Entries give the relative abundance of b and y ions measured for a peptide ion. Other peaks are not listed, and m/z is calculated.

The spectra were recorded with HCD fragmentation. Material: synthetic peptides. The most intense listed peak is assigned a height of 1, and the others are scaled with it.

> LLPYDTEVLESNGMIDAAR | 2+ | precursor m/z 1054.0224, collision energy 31
[175.12,0.075] (y1) | [227.18,0.066] (b2) | [246.16,0.035] (y2) | [317.19,0.319] (y3) | [324.23,0.017] (b3) | [432.22,0.107] (y4)
[545.30,0.077] (y5) | [676.34,0.036] (y6) | [733.37,0.146] (y7) | [832.41,0.027] (b7) | [847.41,0.169] (y8) | [931.48,0.039] (b8)
[934.44,0.600] (y9) | [940.94,0.232] (y17^2) | [997.48,0.029] (y18^2) | [1063.48,0.712] (y10) | [1176.57,1.000] (y11) | [1275.64,0.527] (y12)
[1404.68,0.250] (y13) | [1505.73,0.259] (y14) | [1620.75,0.257] (y15) | [1783.82,0.093] (y16) | [1880.87,0.144] (y17)

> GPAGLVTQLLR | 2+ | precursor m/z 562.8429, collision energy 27
[155.08,0.298] (b2) | [175.12,0.082] (y1) | [226.12,0.245] (b3) | [283.14,0.135] (b4) | [288.20,0.075] (y2) | [396.22,0.347] (b5)
[401.29,0.057] (y3) | [495.29,0.200] (b6) | [529.35,0.118] (y4) | [534.33,0.179] (y10^2) | [596.34,0.029] (b7) | [630.39,0.701] (y5)
[724.40,0.021] (b8) | [729.46,1.000] (y6) | [837.48,0.024] (b9) | [842.55,0.250] (y7) | [899.57,0.648] (y8) | [950.57,0.031] (b10)
[970.60,0.416] (y9)

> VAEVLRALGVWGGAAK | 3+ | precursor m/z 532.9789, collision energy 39
[147.11,0.896] (y1) | [171.11,0.988] (b2) | [218.15,0.926] (y2) | [289.19,0.270] (y3) | [300.16,0.302] (b3) | [334.71,0.019] (b6^2)
[346.21,0.413] (y4) | [399.22,0.030] (b4) | [403.23,0.829] (y5) | [455.28,0.014] (b9^2) | [512.31,0.013] (b5) | [543.31,0.089] (y11^2)
[589.31,0.709] (y6) | [599.86,0.338] (y12^2) | [626.36,0.013] (b12^2) | [649.39,0.541] (y13^2) | [668.41,0.095] (b6) | [688.38,0.080] (y7)
[713.91,0.946] (y14^2) | [739.45,0.307] (b7) | [745.40,0.335] (y8) | [749.43,1.000] (y15^2) | [852.53,0.036] (b8) | [858.48,0.080] (y9)
[909.55,0.674] (b9) | [929.52,0.125] (y10) | [1008.62,0.092] (b10) | [1085.62,0.033] (y11) | [1198.71,0.028] (y12) | [1297.77,0.029] (y13)

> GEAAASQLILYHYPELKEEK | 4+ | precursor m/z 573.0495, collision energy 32
[147.11,0.070] (y1) | [187.07,1.000] (b2) | [203.10,0.005] (y3^2) | [258.11,0.432] (b3) | [276.16,0.111] (y2) | [323.69,0.047] (y5^2)
[329.15,0.075] (b4) | [391.54,0.013] (y9^3) | [405.20,0.067] (y3) | [436.74,0.052] (y7^2) | [445.89,0.012] (y10^3) | [483.59,0.013] (y11^3)
[518.27,0.050] (y8^2) | [521.28,0.025] (y12^3) | [533.29,0.069] (y4) | [558.97,0.017] (y13^3) | [586.80,0.230] (y9^2) | [601.66,0.016] (y14^3)
[615.27,0.026] (b7) | [630.67,0.049] (y15^3) | [646.38,0.072] (y5) | [654.35,0.034] (y16^3) | [668.33,0.229] (y10^2) | [672.01,0.022] (b18^3)
[678.03,0.009] (y17^3) | [709.36,0.016] (b13^2) | [724.87,0.445] (y11^2) | [728.36,0.022] (b8) | [775.42,0.034] (y6) | [781.42,0.513] (y12^2)
[837.96,0.563] (y13^2) | [872.47,0.469] (y7) | [901.99,0.109] (y14^2) | [945.50,0.298] (y15^2) | [981.02,0.210] (y16^2) | [1016.54,0.028] (y17^2)
[1035.54,0.197] (y8) | [1172.59,0.104] (y9) | [1335.66,0.063] (y10) | [1448.74,0.047] (y11) | [1561.83,0.013] (y12)

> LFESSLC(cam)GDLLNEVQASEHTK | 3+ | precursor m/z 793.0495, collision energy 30
[147.11,0.215] (y1) | [248.16,0.117] (y2) | [261.16,1.000] (b2) | [385.22,0.203] (y3) | [390.20,0.240] (b3) | [601.29,0.377] (y5)
[672.33,0.530] (y6) | [770.88,0.176] (y14^2) | [800.39,0.525] (y7) | [850.90,0.519] (y15^2) | [899.46,0.460] (y8) | [907.44,0.301] (y16^2)
[950.96,0.279] (y17^2) | [994.47,0.503] (y18^2) | [1009.43,0.157] (b9) | [1028.50,0.292] (y9) | [1058.99,0.501] (y19^2) | [1132.53,0.237] (y20^2)
[1142.54,0.555] (y10) | [1255.63,0.166] (y11) | [1540.76,0.194] (y14)

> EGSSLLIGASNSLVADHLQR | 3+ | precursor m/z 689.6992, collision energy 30
[175.12,0.107] (y1) | [187.07,0.062] (b2) | [274.10,0.062] (b3) | [277.16,0.016] (y4^2) | [303.18,0.088] (y2) | [361.14,0.052] (b4)
[370.20,0.021] (y6^2) | [416.26,0.089] (y3) | [419.73,0.035] (y7^2) | [474.22,0.114] (b5) | [476.27,0.034] (y8^2) | [519.79,0.037] (y9^2)
[553.32,0.243] (y4) | [576.81,0.083] (y10^2) | [587.30,0.106] (b6) | [620.33,0.195] (y11^2) | [655.84,0.163] (y12^2) | [668.35,0.170] (y5)
[684.35,1.000] (y13^2) | [700.39,0.036] (b7) | [739.38,0.471] (y6) | [740.90,0.713] (y14^2) | [757.41,0.023] (b8) | [797.44,0.392] (y15^2)
[828.45,0.013] (b9) | [838.45,0.351] (y7) | [853.98,0.051] (y16^2) | [897.50,0.041] (y17^2) | [951.54,0.106] (y8) | [1038.57,0.093] (y9)
[1152.61,0.054] (y10) | [1239.64,0.068] (y11) | [1310.68,0.021] (y12) | [1367.70,0.080] (y13)

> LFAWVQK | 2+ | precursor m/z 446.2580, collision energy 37
[147.11,0.341] (y1) | [261.16,0.519] (b2) | [275.17,1.000] (y2) | [332.20,0.085] (b3) | [374.24,0.988] (y3) | [518.28,0.010] (b4)
[560.32,0.466] (y4) | [631.36,0.775] (y5) | [778.42,0.271] (y6)

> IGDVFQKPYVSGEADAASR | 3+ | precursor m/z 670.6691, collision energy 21
[171.11,0.127] (b2) | [175.12,0.052] (y1) | [262.15,0.057] (y2) | [286.14,0.288] (b3) | [333.19,0.089] (y3) | [385.21,0.302] (b4)
[404.23,0.135] (y4) | [432.20,0.250] (y9^2) | [481.73,0.096] (y10^2) | [519.25,0.297] (y5) | [524.78,0.039] (b9^2) | [532.28,0.139] (b5)
[574.31,0.187] (b10^2) | [590.29,0.760] (y6) | [611.79,0.169] (y12^2) | [617.83,0.180] (b11^2) | [646.34,0.079] (b12^2) | [660.34,0.292] (b6)
[675.84,0.271] (y13^2) | [710.86,0.255] (b13^2) | [719.33,0.146] (y7) | [739.87,0.282] (y14^2) | [746.38,0.168] (b14^2) | [776.35,0.372] (y8)
[788.43,0.067] (b7) | [803.89,0.083] (b15^2) | [813.40,1.000] (y15^2) | [862.93,0.146] (y16^2) | [863.39,0.593] (y9) | [920.45,0.309] (y17^2)
[948.96,0.506] (y18^2) | [962.45,0.073] (y10) | [1048.55,0.084] (b9) | [1147.61,0.187] (b10) | [1222.57,0.071] (y12)

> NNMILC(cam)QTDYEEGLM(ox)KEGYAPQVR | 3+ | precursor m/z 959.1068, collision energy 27
[175.12,0.062] (y1) | [229.09,0.815] (b2) | [360.13,1.000] (b3) | [473.22,0.330] (b4) | [499.30,0.202] (y4) | [524.28,0.032] (y9^2)
[570.34,0.099] (y5) | [586.30,0.074] (b5) | [597.80,0.029] (y10^2) | [682.85,0.051] (y12^2) | [733.40,0.031] (y6) | [746.33,0.024] (b6)
[747.37,0.053] (y13^2) | [790.42,0.141] (y7) | [874.39,0.028] (b7) | [893.43,0.131] (y15^2) | [919.46,0.131] (y8) | [950.94,0.191] (y16^2)
[1001.46,0.185] (y17^2) | [1047.56,0.065] (y9) | [1065.49,0.184] (y18^2) | [1145.51,0.636] (y19^2) | [1194.59,0.080] (y10) | [1202.05,0.853] (y20^2)
[1258.59,0.335] (y21^2) | [1324.11,0.117] (y22^2) | [1364.70,0.053] (y12) | [1622.78,0.031] (y14)

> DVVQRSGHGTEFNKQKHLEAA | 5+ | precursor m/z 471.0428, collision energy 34
[161.09,1.000] (y2) | [215.10,0.787] (b2) | [290.13,0.061] (y3) | [314.17,0.108] (b3) | [334.69,0.009] (y6^2) | [395.88,0.008] (y10^3)
[398.72,0.049] (y7^2) | [440.23,0.046] (b8^2) | [442.23,0.106] (b4) | [468.74,0.077] (b9^2) | [491.59,0.017] (y13^3) | [519.26,0.063] (b14^3)
[519.26,0.063] (b10^2) | [519.79,0.066] (y9^2) | [537.27,0.061] (y14^3) | [540.28,0.200] (y5) | [556.28,0.017] (y15^3) | [583.78,0.059] (b11^2)
[585.29,0.047] (y16^3) | [593.32,0.095] (y10^2) | [650.33,0.155] (b17^3) | [657.84,0.046] (y11^2) | [668.37,0.110] (y6) | [680.01,0.063] (y18^3)
[708.37,0.035] (y12^2) | [736.88,0.088] (y13^2) | [742.38,0.033] (b7) | [796.43,0.043] (y7) | [805.41,0.023] (y14^2)

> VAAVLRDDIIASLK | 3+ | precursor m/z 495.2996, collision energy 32
[147.11,0.224] (y1) | [171.11,0.358] (b2) | [242.15,0.076] (b3) | [260.20,0.135] (y2) | [266.18,0.003] (y5^2) | [341.22,0.004] (b4)
[347.23,0.145] (y3) | [418.27,0.128] (y4) | [420.73,0.003] (b8^2) | [515.80,0.017] (y9^2) | [531.35,0.049] (y5) | [572.34,0.146] (y10^2)
[621.87,0.187] (y11^2) | [644.43,0.038] (y6) | [657.39,1.000] (y12^2) | [669.39,0.004] (b13^2) | [692.91,0.928] (y13^2) | [759.46,0.011] (y7)
[840.46,0.028] (b8) | [953.54,0.018] (b9) | [1030.59,0.004] (y9) | [1137.66,0.003] (b11) | [1143.67,0.004] (y10)

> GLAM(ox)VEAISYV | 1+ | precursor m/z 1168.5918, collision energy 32
[171.11,0.062] (b2) | [242.15,0.441] (b3) | [281.15,0.061] (y2) | [368.18,0.042] (y3) | [389.19,0.790] (b4) | [488.25,0.460] (b5)
[617.30,0.525] (b6) | [688.33,1.000] (b7) | [801.42,0.278] (b8) | [888.45,0.087] (b9)